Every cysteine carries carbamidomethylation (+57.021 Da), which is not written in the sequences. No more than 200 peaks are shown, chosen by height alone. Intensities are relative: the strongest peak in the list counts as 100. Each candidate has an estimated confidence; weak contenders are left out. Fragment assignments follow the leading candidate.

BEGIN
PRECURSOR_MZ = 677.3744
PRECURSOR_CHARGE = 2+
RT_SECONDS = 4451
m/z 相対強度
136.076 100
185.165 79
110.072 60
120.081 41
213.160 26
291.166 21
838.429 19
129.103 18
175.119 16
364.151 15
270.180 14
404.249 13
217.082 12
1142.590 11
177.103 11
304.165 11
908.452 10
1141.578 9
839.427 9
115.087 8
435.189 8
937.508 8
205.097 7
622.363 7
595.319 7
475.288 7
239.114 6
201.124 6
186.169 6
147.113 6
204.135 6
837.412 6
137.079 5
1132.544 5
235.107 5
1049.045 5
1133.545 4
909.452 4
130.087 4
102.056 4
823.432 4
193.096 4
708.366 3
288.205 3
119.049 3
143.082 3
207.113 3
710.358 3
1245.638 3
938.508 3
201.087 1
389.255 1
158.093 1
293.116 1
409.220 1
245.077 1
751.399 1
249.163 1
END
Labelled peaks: immonium E = 102.056, immonium F = 120.081, y(1)-H2O = 129.103, y(1)-NH3 = 130.087, y(1) = 147.113, internal GF-CO = 177.103, a(2) = 185.165, a(2)+i = 186.169, internal LS = 201.124, y(2) = 204.135, internal GF = 205.097, b(2) = 213.160, internal SE = 217.082, b(3) = 270.180, y(3) = 291.166, internal VGF = 304.165, internal SEF = 364.151, y(4) = 404.249, internal SEFA = 435.189, y(5) = 475.288, y(6) = 622.363, y(7) = 751.399, y(8) = 838.429, y(8)+i = 839.427, y(9) = 937.508, y(9)+i = 938.508, y(11) = 1141.578, y(11)+i = 1142.590
Candidates, best first:
1. LVGFVSEFALSGK 99%
Formula: C64H100N14O18
Calculated mass: 1352.7340 Da
Error: +0.2 ppm
Matched intensity: 58%
Backbone bonds with an ion: 11 of 12
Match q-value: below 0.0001
Neutral mass: 1352.734 Da
Probably mixed in: SGYEAYLVTHNLLISHAEAVEAYR [z=4] - y(1) = 175.119, y(3) = 409.220, y(6) = 708.366, y(7) = 837.412, y(8) = 908.452, y(10) = 1132.544

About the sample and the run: The sample analysed here came from Arabidopsis thaliana. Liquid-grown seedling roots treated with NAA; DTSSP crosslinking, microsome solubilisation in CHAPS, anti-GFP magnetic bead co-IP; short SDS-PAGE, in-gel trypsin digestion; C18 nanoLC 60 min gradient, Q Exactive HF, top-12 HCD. Recorded for this sample: strain: Col-0; material: roots; treatment: naphthyl acetic acid; dose: 5 µM; time: 3 days after treatment (17 days growth); medium: 0.3x Murashige and Skoog, 1% sucrose, liquid; extract: anti-GFP co-immunoprecipitation of crosslinked microsomes. Enzymatic digestion was performed using trypsin.